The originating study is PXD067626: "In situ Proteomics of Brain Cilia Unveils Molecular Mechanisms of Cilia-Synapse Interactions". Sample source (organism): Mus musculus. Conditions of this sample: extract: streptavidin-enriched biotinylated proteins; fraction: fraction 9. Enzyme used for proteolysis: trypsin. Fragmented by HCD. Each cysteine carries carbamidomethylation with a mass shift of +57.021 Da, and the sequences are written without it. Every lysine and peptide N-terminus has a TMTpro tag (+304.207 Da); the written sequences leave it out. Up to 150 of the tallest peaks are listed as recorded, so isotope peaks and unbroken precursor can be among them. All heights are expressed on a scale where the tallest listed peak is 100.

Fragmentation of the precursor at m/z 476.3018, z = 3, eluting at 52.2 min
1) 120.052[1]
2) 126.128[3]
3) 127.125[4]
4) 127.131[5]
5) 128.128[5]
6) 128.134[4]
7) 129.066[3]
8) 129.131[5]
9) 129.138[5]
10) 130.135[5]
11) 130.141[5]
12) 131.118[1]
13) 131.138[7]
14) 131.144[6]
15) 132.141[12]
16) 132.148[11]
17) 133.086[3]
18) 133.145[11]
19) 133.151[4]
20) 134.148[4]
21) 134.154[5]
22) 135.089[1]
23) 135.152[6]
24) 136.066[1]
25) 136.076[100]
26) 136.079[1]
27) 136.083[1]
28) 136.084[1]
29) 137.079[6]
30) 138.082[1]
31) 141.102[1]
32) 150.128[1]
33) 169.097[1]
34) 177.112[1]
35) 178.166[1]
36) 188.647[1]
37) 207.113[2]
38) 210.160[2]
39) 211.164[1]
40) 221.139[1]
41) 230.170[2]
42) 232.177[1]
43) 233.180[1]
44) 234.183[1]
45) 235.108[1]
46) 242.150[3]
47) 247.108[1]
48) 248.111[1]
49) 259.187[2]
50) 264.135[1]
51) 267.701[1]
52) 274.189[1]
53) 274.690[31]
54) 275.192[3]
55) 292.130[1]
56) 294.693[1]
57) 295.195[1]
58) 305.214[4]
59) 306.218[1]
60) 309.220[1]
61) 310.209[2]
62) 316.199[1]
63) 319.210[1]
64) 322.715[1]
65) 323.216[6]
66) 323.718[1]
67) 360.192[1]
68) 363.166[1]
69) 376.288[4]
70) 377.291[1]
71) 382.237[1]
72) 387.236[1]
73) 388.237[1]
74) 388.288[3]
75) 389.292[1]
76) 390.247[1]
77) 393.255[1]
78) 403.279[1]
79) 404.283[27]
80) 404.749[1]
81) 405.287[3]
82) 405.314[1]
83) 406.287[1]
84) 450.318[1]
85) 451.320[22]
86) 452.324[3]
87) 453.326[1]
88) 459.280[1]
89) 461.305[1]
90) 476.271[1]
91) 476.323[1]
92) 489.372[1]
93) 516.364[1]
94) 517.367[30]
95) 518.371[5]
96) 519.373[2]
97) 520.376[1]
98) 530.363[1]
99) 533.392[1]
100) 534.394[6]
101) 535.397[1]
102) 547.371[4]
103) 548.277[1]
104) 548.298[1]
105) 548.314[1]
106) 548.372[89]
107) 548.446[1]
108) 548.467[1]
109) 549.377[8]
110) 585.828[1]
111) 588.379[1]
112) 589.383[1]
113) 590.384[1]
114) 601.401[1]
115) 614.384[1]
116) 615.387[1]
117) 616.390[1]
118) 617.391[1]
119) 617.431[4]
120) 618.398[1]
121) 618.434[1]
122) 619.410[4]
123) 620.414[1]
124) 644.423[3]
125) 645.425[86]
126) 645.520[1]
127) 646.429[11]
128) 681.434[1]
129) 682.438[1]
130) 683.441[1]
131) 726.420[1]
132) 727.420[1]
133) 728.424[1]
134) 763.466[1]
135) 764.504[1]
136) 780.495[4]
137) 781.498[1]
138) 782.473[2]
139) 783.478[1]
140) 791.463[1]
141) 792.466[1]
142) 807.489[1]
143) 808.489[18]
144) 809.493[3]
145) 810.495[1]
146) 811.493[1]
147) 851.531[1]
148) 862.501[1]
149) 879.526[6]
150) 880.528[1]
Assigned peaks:
* 451.320 = y1
* 548.372 = y2
* 274.690 = y2^2
* 619.410 = y3
* 310.209 = y3^2
* 782.473 = y4
* 404.283 = b1
* 517.367 = b2
* 645.425 = b3
* 808.489 = b4
* 879.526 = b5
* 530.363 = y2-H2O
* 601.401 = y3-H2O
* 791.463 = b4-NH3
* 862.501 = b5-NH3
* 376.288 = a1
* 489.372 = a2
* 617.431 = a3
* 780.495 = a4
* 851.531 = a5
* 141.102 = internal AP-CO
* 169.097 = internal AP
* 207.113 = internal YA-CO
* 235.108 = internal YA
* 242.150 = internal LQ
* 264.135 = internal QY-CO
* 292.130 = internal QY
* 363.166 = internal QYA
* 136.076 = immonium Y
* 305.214 = intact tag
* 126.128 = reporter
* 127.125 = reporter
* 127.131 = reporter
* 128.128 = reporter
* 128.134 = reporter
* 129.131 = reporter
* 129.138 = reporter
* 130.135 = reporter
* 130.141 = reporter
* 131.138 = reporter
* 131.144 = reporter
* 132.141 = reporter
* 132.148 = reporter
* 133.145 = reporter
* 133.151 = reporter
* 134.148 = reporter
* 134.154 = reporter
* 135.152 = reporter
* 275.192 = y2^2 isotope
* 306.218 = intact tag isotope
* 377.291 = a1 isotope
* 405.287 = b1 isotope
* 406.287 = b1 2nd isotope
* 452.324 = y1 isotope
* 453.326 = y1 2nd isotope
* 518.371 = b2 isotope
* 519.373 = b2 2nd isotope
* 520.376 = b2 3rd isotope
* 549.377 = y2 isotope
* 618.434 = a3 isotope
* 620.414 = y3 isotope
* 646.429 = b3 isotope
* 781.498 = a4 isotope
* 783.478 = y4 isotope
* 792.466 = b4-NH3 isotope
* 809.493 = b4 isotope
* 810.495 = b4 2nd isotope
* 811.493 = b4 3rd isotope
* 880.528 = b5 isotope
First choice: VLQYAPK
Conf.: confident
Mods: only the fixed ones
Calculated monoisotopic mass: 1425.8841 Da
Matched intensity: 88%
Protein match: DmX-like protein 2 (Dmxl2, Q8BPN8)
Residues: 2901-2907
Organism: Mus musculus
Observed mass: 1425.884 Da
Specificity: one end was not made by the enzyme